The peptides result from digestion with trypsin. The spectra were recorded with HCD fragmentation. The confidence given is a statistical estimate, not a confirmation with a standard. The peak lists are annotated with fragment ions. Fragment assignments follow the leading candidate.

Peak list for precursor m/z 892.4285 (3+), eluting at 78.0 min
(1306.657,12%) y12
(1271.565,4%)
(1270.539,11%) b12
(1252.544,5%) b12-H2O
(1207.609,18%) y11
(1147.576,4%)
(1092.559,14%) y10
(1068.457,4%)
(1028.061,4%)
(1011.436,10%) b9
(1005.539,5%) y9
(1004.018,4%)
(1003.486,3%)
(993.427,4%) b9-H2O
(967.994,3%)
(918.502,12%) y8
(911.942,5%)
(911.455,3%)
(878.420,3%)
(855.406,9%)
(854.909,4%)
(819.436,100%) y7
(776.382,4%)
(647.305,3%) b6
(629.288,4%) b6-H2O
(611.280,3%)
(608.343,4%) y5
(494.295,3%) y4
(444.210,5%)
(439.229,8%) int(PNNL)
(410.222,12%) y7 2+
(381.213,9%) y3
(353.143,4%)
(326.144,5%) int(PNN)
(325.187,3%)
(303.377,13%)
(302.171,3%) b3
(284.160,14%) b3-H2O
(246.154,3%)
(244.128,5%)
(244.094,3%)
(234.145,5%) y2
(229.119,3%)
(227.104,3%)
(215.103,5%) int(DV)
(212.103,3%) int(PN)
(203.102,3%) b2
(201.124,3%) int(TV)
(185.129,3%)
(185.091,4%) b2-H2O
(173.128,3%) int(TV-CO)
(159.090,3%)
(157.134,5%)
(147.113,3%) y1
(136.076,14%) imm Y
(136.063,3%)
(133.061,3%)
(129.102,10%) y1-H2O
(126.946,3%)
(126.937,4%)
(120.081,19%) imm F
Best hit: TTVMDVYNSMAGVVDSSVPNNLFSK (99%)
PTMs: none
Elemental formula: C115H183N29O40S2
Mass error: +0.7 ppm
Explained intensity: 73%
Cleavages seen: 16 of 24
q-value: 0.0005
Order not fixed by the main ion series: M4-V6, Y7-S9, M10-G12, P19-N20